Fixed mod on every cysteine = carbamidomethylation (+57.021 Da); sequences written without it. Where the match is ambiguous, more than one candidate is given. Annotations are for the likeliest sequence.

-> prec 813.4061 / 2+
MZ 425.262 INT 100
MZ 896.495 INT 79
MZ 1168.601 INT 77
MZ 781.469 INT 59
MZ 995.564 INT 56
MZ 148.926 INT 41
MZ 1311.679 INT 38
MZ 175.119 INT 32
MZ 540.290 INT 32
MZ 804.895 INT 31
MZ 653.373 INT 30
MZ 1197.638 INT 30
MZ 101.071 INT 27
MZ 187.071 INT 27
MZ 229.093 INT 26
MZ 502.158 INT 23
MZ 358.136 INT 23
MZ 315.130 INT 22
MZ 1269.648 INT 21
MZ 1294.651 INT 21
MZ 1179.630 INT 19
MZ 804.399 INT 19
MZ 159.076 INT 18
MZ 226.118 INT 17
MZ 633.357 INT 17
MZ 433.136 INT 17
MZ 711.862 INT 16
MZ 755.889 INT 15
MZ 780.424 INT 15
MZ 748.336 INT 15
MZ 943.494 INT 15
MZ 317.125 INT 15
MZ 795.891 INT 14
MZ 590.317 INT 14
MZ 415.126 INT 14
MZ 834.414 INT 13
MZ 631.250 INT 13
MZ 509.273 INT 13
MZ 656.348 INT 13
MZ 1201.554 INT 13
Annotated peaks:
  175.12 y(1)+
  425.26 y(3)+
  540.29 y(4)+
  653.37 y(5)+
  781.47 y(6)+
  896.50 y(7)+
  995.56 y(8)+
  1197.64 y(9)+
  1311.68 y(10)+
  656.35 y(10)++
  755.89 y(12)++
  187.07 b(2)+
  315.13 b(3)+
  631.25 b(5)+
  1201.55 b(10)+
  1179.63 y(9)-H2O+
  590.32 y(9)-H2O++
  1294.65 y(10)-NH3+
  711.86 y(11)-NH3++
  159.08 a(2)+
  804.40 precursor-H2O++
  804.90 precursor-NH3++
  317.13 internal NW[+15.9949]
  101.07 imm(Q)
Candidate: DAQNW[+15.9949]VDKIDHLR [90%]
Theoretical neutral mass: 1624.7958 Da; Error: +1.2 ppm; Intensity explained: 67%; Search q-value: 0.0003; Precursor neutral mass: 1624.798 Da; Stretches of unproven order: H11-L12

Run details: The analysed material came from Prevotella intermedia ATCC 25611 = DSM 20706. Recorded for this sample: strain: ATCC 25611. Enzyme: trypsin. Instrument of acquisition: Orbitrap Fusion Lumos.